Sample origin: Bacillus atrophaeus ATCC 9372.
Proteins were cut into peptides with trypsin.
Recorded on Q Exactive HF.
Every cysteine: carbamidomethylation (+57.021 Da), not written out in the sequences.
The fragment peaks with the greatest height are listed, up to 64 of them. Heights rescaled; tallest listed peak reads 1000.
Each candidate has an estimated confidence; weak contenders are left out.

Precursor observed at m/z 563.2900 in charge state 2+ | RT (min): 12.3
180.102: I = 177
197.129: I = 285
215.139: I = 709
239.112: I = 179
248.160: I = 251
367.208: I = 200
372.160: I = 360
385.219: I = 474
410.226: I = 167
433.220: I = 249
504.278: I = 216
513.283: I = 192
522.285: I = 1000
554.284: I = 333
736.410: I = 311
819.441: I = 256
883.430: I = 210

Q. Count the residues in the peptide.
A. Residue count: 9.

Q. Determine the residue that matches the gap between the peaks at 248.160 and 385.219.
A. The interval measures 137.059 and matches histidine (H), residue mass 137.059.

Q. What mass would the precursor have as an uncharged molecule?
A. Subtract 1.00728 from the m/z and multiply the result by 2: 1124.565 Da.

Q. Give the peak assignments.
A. y2 +TK = 248.160 | y3 +H = 385.219 | y6 +TLH = 736.410 | y3-H2O = 367.208 | y7-CH4SO = 819.441 | y7-H2O++ = 433.220 | b3-H2O = 372.160 | a2 = 215.139 | precursor-H2O++ = 554.284 | int(HT) = 239.112

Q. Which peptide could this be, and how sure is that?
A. EIM(ox)TLHHTK
Assignment confidence: high

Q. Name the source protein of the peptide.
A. superoxide dismutase (BATR1942_08335, A0ABM5LXD3), residues 99 to 107.

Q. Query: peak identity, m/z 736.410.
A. m/z 736.410, ion y6, the last 6 residues (TLHHTK), charge 1+.

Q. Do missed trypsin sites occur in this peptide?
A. No, none.